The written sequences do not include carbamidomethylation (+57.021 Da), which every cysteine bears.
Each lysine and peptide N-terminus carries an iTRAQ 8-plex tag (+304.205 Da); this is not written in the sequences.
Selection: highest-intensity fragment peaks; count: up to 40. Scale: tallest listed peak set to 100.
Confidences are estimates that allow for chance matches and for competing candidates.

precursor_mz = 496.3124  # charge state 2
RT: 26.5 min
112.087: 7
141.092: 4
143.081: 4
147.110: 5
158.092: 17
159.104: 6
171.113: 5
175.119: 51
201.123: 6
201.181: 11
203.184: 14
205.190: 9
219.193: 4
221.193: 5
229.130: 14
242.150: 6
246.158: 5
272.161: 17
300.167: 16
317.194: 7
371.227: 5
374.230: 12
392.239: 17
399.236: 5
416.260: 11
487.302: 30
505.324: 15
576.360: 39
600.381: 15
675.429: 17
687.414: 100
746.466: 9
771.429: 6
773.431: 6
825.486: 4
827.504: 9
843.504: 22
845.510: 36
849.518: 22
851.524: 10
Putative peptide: SIAVAAR
Assignment confidence: high
Monoisotopic mass: 990.6129 Da
Bonds covered: 6 of 6
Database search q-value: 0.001
Peaks accounted for:
* 112.09 = immonium R-NH3
* 143.08 = internal AA
* 158.09 = y1-NH3
* 171.11 = internal AV
* 175.12 = y1
* 229.13 = y2-NH3
* 242.15 = internal AVA
* 246.16 = y2
* 300.17 = y3-NH3
* 317.19 = y3
* 392.24 = b1
* 399.24 = y4-NH3
* 416.26 = y4
* 487.30 = y5
* 505.32 = b2
* 576.36 = b3
* 600.38 = y6
* 675.43 = b4
* 746.47 = b5

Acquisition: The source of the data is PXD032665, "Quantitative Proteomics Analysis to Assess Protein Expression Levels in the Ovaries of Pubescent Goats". Source organism: Capra hircus. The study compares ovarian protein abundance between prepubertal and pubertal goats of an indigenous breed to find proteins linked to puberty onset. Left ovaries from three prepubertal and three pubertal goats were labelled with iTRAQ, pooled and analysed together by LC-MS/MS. The sample: strain: Anhui white goat; material: ovary; itraq mix: prepubertal and pubertal ovaries. Digestion: trypsin. The data come from Q Exactive HF.